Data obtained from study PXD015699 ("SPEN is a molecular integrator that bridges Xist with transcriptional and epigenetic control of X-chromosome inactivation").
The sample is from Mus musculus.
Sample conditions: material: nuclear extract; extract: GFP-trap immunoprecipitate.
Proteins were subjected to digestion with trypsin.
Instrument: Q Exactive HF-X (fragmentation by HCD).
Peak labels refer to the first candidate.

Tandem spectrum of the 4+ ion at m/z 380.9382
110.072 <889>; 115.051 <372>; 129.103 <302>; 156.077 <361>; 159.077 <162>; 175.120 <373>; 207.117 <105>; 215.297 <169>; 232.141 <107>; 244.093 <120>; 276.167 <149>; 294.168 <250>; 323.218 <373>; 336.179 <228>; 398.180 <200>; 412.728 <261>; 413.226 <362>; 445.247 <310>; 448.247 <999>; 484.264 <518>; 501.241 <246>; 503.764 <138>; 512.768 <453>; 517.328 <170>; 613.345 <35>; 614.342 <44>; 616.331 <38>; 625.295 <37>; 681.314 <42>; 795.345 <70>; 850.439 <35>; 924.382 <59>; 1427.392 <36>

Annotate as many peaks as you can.
175.12 y1 +R, 276.17 y2 +T, 413.23 y3 +H, 207.12 y3²⁺, 484.26 y4 +A, 294.17 b2 +RH, 681.31 b6, 795.35 b7 +N, 398.18 b7²⁺, 110.07 imm. H

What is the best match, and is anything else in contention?
RHQSDGNEIAHTR [secure, 99%]

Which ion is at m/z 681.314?
The peak at m/z 681.314 belongs to b6, i.e. the first 6 residues (RHQSDG), charge 1+.